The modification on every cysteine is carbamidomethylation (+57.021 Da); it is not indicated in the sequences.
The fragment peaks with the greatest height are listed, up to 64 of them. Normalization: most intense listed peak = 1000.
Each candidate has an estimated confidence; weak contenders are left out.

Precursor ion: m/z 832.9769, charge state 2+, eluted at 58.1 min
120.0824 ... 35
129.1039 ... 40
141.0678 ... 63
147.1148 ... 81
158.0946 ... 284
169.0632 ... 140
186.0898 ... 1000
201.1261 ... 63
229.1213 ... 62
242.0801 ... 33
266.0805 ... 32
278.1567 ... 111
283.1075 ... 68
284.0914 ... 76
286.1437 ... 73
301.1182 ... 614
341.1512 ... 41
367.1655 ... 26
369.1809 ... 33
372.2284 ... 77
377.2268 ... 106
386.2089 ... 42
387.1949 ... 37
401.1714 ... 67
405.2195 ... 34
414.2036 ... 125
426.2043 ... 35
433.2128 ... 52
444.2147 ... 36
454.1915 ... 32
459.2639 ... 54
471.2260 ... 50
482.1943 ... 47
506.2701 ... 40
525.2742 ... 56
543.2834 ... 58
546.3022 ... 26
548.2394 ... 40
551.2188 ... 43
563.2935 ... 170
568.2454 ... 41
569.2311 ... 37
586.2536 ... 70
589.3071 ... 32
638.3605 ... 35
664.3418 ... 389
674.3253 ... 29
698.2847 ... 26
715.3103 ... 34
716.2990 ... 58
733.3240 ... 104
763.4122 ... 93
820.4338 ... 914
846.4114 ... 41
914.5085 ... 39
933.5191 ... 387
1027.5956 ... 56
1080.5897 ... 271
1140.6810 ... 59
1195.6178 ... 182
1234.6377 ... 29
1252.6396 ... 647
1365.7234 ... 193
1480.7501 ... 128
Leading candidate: none found

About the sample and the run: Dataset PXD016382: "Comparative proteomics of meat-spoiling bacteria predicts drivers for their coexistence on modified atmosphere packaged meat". Experimental condition: material: bacterial cells; medium: meat simulation medium; time: exponential growth phase. Proteins were subjected to digestion with trypsin. Instrument: Q Exactive HF-X (fragmentation by HCD).